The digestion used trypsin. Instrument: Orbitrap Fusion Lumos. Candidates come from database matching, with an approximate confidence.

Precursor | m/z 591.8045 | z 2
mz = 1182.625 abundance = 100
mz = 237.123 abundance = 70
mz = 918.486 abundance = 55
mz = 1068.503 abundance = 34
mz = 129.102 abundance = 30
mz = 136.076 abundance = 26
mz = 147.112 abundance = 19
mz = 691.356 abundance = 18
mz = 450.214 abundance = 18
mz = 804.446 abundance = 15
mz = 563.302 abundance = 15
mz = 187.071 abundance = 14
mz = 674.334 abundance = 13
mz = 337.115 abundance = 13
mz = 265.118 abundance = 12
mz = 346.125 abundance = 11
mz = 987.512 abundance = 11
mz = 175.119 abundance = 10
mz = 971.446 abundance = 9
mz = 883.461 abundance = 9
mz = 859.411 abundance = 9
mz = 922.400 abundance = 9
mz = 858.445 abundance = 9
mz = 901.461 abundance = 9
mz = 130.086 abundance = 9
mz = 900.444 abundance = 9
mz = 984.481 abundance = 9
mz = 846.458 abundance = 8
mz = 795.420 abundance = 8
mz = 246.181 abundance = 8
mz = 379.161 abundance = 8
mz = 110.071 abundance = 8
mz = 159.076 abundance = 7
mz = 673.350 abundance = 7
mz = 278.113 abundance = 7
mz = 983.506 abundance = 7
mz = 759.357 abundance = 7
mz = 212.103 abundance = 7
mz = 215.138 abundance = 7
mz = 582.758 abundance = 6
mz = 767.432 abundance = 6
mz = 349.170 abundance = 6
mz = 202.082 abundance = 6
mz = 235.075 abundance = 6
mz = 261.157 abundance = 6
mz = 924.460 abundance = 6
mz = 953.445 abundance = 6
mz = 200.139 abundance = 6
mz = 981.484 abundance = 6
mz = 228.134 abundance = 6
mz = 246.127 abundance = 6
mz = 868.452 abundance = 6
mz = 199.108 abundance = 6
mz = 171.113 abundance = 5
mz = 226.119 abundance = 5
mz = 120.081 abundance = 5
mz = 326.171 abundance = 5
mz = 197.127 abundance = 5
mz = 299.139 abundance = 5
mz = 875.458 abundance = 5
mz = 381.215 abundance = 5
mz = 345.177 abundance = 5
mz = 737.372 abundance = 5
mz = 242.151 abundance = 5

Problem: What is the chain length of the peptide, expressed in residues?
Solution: 10 residues in total.

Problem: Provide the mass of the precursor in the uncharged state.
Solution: Applying (m/z − 1.00728) × 2 yields 1181.594 Da.

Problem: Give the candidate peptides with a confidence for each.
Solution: TYNIQLTSDK 99%

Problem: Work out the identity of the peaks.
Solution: 147.112 [y1], 349.170 [y3], 450.214 [y4], 563.302 [y5], 691.356 [y6], 804.446 [y7], 918.486 [y8], 265.118 [b2], 379.161 [b3], 129.102 [y1-H2O], 130.086 [y1-NH3], 673.350 [y6-H2O], 674.334 [y6-NH3], 901.461 [y8-NH3], 237.123 [a2], 136.076 [imm Y]

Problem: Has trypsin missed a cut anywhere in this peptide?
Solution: Zero.

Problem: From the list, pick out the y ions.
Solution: y1, y3, y4, y5, y6, y7 and y8.